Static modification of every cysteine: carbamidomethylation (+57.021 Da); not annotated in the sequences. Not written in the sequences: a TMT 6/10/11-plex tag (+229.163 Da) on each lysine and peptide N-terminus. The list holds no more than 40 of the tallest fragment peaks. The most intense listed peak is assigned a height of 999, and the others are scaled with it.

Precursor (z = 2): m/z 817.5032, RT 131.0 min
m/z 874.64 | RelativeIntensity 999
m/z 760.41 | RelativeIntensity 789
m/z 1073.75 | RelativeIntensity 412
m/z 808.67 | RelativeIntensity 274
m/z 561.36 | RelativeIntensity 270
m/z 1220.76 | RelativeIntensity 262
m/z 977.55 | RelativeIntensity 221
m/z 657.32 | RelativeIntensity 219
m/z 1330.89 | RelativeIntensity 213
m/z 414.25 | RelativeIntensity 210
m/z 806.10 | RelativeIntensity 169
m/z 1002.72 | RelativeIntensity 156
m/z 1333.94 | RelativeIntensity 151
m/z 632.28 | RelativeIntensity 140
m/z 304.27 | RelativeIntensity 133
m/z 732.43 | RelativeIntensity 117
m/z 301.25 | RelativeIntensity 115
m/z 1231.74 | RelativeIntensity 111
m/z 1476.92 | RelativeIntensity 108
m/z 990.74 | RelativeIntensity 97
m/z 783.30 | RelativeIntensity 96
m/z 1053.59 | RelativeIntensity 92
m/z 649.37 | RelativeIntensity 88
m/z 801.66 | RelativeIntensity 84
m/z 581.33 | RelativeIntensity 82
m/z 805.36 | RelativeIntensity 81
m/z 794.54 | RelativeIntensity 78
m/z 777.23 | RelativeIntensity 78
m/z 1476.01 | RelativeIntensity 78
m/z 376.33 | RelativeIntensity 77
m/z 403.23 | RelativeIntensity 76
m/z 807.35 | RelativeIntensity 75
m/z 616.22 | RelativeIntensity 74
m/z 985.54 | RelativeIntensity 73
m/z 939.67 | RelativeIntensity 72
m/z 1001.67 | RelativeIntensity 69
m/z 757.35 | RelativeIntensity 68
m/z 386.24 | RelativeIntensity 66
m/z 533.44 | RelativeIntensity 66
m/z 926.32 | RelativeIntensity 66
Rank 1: ALFAQPPVPVLPR [very high, 99%]
Chemical formula: C76[13C]4H129N18[15N]O17; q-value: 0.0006; Protein match: Aladin (PAPYR_3242, A0ABQ8UN41); Protein's organism: Paratrimastix pyriformis; Measured neutral mass: 1632.992 Da
Identified fragments:
y8 874.64
b5 760.41
y10 1073.75
precursor-H2O++ 808.67
b3 561.36
y11 1220.76
b2 414.25
y9 1002.72
y12 1333.94
b4 632.28
a5 732.43
b1 301.25
b10-H2O 1231.74
b8 1053.59
y5 581.33
y9-NH3 985.54
a2 386.24
a3 533.44

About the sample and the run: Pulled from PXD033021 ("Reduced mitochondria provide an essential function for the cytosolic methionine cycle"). Sample origin: Paratrimastix pyriformis. Sample conditions: material: cells; tmt channels: differential centrifugation subcellular fractions (LOPIT). The digestion used trypsin. Fragmentation: CID; instrument: Orbitrap Fusion. Expect fragment mass errors of up to 0.5 m/z.